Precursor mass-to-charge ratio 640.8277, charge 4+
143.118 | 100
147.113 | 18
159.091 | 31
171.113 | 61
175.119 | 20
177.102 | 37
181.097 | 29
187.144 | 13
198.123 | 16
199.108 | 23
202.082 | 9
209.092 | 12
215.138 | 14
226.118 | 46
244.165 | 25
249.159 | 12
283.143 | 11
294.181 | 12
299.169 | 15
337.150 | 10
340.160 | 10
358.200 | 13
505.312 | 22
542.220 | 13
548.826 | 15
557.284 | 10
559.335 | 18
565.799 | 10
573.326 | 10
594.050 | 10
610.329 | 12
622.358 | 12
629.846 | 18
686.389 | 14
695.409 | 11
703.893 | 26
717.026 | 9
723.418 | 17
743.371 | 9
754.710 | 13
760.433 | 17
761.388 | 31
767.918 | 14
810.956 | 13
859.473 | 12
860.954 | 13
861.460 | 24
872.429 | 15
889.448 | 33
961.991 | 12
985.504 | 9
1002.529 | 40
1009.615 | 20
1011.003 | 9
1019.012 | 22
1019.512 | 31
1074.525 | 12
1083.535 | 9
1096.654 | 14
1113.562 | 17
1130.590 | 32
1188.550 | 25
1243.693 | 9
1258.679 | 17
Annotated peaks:
y1 +K 147.113
y4 +RQQ 559.335
y6 +SD 761.388
y7 +Q 889.448
y8 +L 1002.529
y9 +Q 1130.590
y9^2+ 565.799
y10 +K 1258.679
y10^2+ 629.846
y11^2+ +L 686.389
y12^2+ +Y 767.918
y13^2+ +W 860.954
y15^2+ +SD 961.991
y16^2+ +N 1019.012
y18^3+ +PQ 754.710
b2 +GL 171.113
b3 +Q 299.169
y6-18 743.371
y7-17 872.429
y8-17 985.504
y9-17 1113.562
y9-17^2+ 557.284
y17-17^2+ 1074.525
a2 143.118
int QP-28 198.123
int NS 202.082
int QP 226.118
int PQN 340.160
int PQNSD 542.220
immonium W 159.091
y13^2+ isotope 861.460
y16^2+ isotope 1019.512
Proposed sequence: GLQPQNSDWYLKQLQSDRQQK
Assignment confidence: near certain, 99%
Competing matches: n/a
Elemental formula: C111H174N34O36
Theoretical neutral mass: 2559.2830 Da
Mass error: -0.5 ppm
Cleavages seen: 14 of 20
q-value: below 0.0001
From protein: Ras GTPase-activating-like protein IQGAP1 (IQGAP1, A0A3Q2HXB2)
Location: 529-549
Species: Equus caballus
Observed mass: 2559.282 Da
Residues whose order the peaks leave open: G1-L2, P4-Q5, S7-D8, S16-D17, R18-Q20

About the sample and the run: The sample comes from Equus caballus. The protein sample was treated with trypsin for digestion. Precursor fragmentation: HCD.